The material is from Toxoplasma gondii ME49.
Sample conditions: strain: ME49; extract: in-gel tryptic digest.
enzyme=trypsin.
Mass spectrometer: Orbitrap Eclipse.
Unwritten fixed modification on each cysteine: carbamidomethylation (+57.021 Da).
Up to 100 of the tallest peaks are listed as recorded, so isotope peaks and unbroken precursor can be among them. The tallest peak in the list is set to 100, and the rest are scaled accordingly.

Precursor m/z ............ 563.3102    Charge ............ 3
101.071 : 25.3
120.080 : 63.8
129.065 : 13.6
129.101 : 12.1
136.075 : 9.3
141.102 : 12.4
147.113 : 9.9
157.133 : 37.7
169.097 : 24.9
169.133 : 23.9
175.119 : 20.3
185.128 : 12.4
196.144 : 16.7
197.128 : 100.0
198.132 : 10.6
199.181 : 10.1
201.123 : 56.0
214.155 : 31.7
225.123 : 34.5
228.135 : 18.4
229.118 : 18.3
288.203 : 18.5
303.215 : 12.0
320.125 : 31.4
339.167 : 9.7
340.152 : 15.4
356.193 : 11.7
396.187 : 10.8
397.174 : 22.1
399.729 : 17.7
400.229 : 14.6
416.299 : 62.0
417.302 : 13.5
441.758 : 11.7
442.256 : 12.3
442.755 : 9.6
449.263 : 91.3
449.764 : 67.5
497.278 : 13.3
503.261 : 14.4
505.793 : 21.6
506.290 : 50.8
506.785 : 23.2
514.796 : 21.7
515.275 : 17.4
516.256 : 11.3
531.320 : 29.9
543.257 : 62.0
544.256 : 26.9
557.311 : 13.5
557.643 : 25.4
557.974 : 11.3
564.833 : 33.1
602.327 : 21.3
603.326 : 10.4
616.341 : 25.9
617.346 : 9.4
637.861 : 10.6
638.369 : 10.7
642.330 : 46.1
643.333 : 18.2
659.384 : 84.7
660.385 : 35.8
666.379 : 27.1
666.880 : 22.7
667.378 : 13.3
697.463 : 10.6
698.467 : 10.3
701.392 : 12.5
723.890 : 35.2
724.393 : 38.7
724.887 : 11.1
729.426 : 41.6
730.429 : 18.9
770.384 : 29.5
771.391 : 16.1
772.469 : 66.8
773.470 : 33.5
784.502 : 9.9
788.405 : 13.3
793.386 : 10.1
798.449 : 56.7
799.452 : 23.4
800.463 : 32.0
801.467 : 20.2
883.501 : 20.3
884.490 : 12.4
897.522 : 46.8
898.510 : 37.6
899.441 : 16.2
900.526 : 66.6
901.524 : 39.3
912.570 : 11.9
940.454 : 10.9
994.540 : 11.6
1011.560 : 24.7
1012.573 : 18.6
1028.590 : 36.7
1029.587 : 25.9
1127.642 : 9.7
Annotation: 101.071: a1 | 120.080: F immonium | 129.101: y1-18 | 147.113: y1 | 201.123: int(LD-28) | 214.155: a2 | 225.123: b2-17 | 228.135: int(VQ) | 229.118: int(LD) | 303.215: y2 | 320.125: int(DGF) | 339.167: b3-18 | 340.152: b3-17 | 356.193: int(VQQ) | 396.187: b4-18 | 397.174: b4-17 | 416.299: y3 | 417.302: y3+i | 441.758: y7-18(2+) | 442.256: y7-17(2+) | 442.755: y7-17(2+)+i | 503.261: int(FVQQ) | 505.793: y8-18(2+) | 506.290: y8-17(2+) | 514.796: y8(2+) | 531.320: y4 | 543.257: b5-18 | 544.256: b5-18+i | 557.311: parent-18(3+) | 557.643: parent-18(3+)+i | 557.974: parent-18(3+)+2i | 637.861: y10(2+) | 642.330: b6-18 | 643.333: b6-18+i | 659.384: y5 | 660.385: y5+i | 666.379: y11(2+) | 666.880: y11(2+)+i | 667.378: y11(2+)+2i | 723.890: y12(2+) | 724.393: y12(2+)+i | 770.384: b7-18 | 771.391: b7-18+i | 772.469: y6 | 773.470: y6+i | 883.501: y7-17 | 900.526: y7 | 901.524: y7+i | 1011.560: y8-17 | 1028.590: y8 | 1029.587: y8+i | 1127.642: y9
Candidate sequences:
1) QLDGFVQQIQDLRK	99%
Formula: C74H122N22O23; Monoisotopic mass: 1686.9053 Da; Error: +2.0 ppm; Bonds covered: 12 of 13; Source protein: Kelch motif protein (TGME49_319340, A0A125YGF7); Protein's organism: Toxoplasma gondii; Measured neutral mass: 1686.909 Da; Stretches of unproven order: Q1-L2